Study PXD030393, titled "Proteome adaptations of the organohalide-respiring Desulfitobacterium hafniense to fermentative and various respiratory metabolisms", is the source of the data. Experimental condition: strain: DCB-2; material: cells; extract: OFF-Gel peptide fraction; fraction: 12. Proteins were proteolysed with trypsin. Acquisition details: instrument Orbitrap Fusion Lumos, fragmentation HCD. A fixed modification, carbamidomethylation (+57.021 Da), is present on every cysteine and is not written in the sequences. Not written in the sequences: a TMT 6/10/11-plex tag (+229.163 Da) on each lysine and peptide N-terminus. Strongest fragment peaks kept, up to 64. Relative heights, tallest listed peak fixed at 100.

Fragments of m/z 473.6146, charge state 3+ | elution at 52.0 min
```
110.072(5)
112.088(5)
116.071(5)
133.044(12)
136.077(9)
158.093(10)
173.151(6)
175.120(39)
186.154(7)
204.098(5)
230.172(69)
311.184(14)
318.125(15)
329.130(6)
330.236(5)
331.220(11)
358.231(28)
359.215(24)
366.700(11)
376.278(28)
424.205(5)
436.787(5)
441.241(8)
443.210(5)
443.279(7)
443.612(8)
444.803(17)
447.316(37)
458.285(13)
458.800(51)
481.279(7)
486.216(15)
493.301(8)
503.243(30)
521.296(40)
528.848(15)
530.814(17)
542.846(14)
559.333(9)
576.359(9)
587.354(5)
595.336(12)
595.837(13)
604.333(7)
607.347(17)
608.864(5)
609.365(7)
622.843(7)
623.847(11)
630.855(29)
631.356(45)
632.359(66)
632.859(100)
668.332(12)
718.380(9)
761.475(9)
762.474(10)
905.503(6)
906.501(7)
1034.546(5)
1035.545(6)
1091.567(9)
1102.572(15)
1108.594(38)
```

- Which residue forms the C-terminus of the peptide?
  R, that is, arginine.

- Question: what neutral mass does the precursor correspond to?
  1417.822 Da, obtained as 3 × (m/z − 1.00728).

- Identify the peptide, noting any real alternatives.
  EVTKPACR (almost certain, 99%)

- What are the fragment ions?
  112.088 [R-NH3 immonium], 133.044 [C(cam) immonium], 158.093 [y1-NH3], 175.120 [y1], 230.172 [tag ion], 318.125 [y2-NH3], 329.130 [int(PAC)], 331.220 [a1], 359.215 [b1], 458.285 [b2], 458.800 [b4²⁺], 481.279 [y6²⁺], 486.216 [y4-NH3], 503.243 [y4], 530.814 [y7²⁺], 542.846 [b6²⁺], 559.333 [b3]

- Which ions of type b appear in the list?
  b1, b2, b3, b4 and b6.

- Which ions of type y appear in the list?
  y1, y4, y6 and y7.

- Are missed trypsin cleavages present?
  It has none.

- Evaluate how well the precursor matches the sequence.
  With a calculated m/z of 473.6112, the error comes to +7.2 ppm.